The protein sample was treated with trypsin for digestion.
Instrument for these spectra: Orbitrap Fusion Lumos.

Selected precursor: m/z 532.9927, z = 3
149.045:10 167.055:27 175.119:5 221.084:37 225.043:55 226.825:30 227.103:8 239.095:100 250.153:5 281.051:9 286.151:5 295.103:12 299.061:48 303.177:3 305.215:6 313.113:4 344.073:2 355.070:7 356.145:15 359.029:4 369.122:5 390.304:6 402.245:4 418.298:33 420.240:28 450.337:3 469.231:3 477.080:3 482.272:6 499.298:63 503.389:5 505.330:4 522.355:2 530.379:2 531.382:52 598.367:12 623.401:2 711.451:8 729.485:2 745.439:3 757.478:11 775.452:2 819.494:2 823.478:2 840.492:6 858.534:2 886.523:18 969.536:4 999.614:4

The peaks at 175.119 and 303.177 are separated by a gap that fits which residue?
They sit 128.058 apart, and that matches glutamine (Q) (residue mass 128.059).

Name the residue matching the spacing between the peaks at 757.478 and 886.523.
They sit 129.045 apart, and that matches glutamate (E) (residue mass 129.043).

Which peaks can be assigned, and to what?
175.119 -> y1 +R, 303.177 -> y2 +Q, 402.245 -> y3 +V, 499.298 -> y4 +P, 250.153 -> y4(2+), 598.367 -> y5 +V, 711.451 -> y6 +L, 840.492 -> y7 +E, 969.536 -> y8 +E, 418.298 -> b1 +[TMTpro]-L, 531.382 -> b2 +I, 757.478 -> b4 +PE, 886.523 -> b5 +E, 286.151 -> y2-NH3, 482.272 -> y4-NH3, 390.304 -> a1, 503.389 -> a2, 729.485 -> a4, 356.145 -> int PEE, 469.231 -> int IPEE, 305.215 -> whole tag

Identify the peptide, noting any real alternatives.
1. [TMTpro]-LIPEELVPVQR 0.99

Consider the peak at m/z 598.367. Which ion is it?
That peak, m/z 598.367, is y5: the last 5 residues (VPVQR), charge 1+.

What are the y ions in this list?
y1, y2, y3, y4, y5, y6, y7 and y8.

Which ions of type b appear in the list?
b1, b2, b4 and b5.

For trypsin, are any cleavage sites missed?
Zero.